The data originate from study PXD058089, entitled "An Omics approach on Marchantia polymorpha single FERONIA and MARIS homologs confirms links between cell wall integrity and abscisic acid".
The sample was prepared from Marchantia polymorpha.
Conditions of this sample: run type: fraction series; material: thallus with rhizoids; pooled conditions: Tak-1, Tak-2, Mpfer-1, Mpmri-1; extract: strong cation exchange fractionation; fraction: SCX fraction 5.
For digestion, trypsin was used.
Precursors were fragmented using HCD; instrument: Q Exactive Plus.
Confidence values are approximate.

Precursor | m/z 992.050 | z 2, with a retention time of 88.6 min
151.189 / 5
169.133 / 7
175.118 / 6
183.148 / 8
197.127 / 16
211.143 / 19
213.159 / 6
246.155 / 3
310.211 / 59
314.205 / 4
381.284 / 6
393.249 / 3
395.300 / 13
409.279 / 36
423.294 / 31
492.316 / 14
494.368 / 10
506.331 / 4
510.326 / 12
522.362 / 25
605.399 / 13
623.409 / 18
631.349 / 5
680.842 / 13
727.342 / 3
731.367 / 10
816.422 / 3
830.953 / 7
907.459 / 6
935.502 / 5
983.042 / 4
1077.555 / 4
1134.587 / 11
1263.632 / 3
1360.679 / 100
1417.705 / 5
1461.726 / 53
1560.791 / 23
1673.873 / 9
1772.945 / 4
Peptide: IPVLVTPEGGIFESNAIAR
Reliability: near certain
Chemical formula: C90H147N23O27
Theoretical neutral mass: 1982.0837 Da
Intensity explained: 91%
Measured neutral mass: 1982.085 Da
Order not fixed by the main ion series: G10-I11, F12-E13, S14-I17
Peak annotations: y1 +R at 175.12, y2 +A at 246.16, y6 at 631.35, y8 +FE at 907.46, y10 +GI at 1077.56, y11 +G at 1134.59, y12 +E at 1263.63, y13 +P at 1360.68, y13^2 at 680.84, y14 +T at 1461.73, y14^2 at 731.37, y15 +V at 1560.79, y16 +L at 1673.87, y17 +V at 1772.95, y18^2 +P at 935.50, b2 +IP at 211.14, b3 +V at 310.21, b4 +L at 423.29, b5 +V at 522.36, b6 +T at 623.41, b6-18 at 605.40, a2 at 183.15, a4 at 395.30, a5 at 494.37, precursor-18^2 at 983.04, internal PV-28 at 169.13, internal PV at 197.13, internal VL at 213.16, internal LVT at 314.21, internal PVLV at 409.28, internal PVLVT at 510.33